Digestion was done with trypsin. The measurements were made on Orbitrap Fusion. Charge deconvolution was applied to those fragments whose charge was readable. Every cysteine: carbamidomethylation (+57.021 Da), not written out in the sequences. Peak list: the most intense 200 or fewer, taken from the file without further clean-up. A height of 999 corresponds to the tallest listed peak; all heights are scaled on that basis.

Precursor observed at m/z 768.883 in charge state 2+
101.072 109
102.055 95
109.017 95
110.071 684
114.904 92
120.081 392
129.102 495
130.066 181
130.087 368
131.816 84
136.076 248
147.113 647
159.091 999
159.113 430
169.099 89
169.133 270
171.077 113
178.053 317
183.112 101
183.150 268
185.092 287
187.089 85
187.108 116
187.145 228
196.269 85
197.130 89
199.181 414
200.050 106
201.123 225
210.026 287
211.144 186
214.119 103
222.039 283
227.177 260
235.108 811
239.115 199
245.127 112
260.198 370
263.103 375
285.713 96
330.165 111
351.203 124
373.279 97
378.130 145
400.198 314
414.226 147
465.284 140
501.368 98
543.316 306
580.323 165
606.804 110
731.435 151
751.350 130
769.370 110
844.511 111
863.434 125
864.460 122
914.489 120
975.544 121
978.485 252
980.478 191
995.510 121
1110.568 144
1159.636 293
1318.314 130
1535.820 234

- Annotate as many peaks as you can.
  147.113 is y1 +K, 260.198 is y2 +L, 373.279 is y3 +L, 501.368 is y4 +K, 731.435 is y6 +DD, 844.511 is y7 +L, 975.544 is y8 +M, 1159.636 is y10 +PS, 580.323 is y10++, 263.103 is b2 +DF, 378.130 is b3 +D, 129.102 is y1-H2O, 130.087 is y1-NH3, 235.108 is a2, 120.081 is F immonium

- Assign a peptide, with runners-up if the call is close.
  DFDPSMLDDKLLK
Estimated confidence: 99%

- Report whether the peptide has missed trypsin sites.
  1 left uncut: after K10.

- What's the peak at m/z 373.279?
  The signal at m/z 373.279 is annotated y3: the last 3 residues (LLK), charge 1+.